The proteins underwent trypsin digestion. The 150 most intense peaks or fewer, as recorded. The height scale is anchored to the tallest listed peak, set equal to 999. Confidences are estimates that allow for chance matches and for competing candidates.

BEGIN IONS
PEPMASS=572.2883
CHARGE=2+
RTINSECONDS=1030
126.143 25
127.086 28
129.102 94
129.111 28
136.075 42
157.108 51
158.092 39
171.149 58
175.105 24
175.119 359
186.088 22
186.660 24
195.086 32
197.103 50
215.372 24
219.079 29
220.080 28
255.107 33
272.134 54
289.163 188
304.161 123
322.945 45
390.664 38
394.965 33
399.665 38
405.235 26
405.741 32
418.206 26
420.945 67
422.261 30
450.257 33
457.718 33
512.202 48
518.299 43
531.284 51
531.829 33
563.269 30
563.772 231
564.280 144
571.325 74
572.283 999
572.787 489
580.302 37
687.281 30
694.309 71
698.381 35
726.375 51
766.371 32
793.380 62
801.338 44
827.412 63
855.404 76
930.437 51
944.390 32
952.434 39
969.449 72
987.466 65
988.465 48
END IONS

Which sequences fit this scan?
RGHVFEENR (secure, 99%)

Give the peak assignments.
129.111 a(1), 157.108 y(1)-H2O, 158.092 y(1)-NH3, 175.119 y(1), 195.086 internal GH, 197.103 b(2)-NH3, 272.134 y(2)-NH3, 289.163 y(2), 418.206 y(3), 422.261 a(4), 450.257 b(4), 563.269 parent-H2O++, 563.772 parent-NH3++, 572.283 parent++, 572.787 parent++ isotope, 580.302 b(5)-NH3, 694.309 y(5), 726.375 b(6), 793.380 y(6), 827.412 a(7), 855.404 b(7), 930.437 y(7), 952.434 b(8)-NH3, 969.449 b(8), 987.466 y(8), 988.465 y(8) isotope

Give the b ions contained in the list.
b4, b6, b7 and b8.

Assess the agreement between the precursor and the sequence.
From the calculated m/z, 572.2863, an error of +3.4 ppm follows.

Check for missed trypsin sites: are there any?
Uncut after R1; total 1.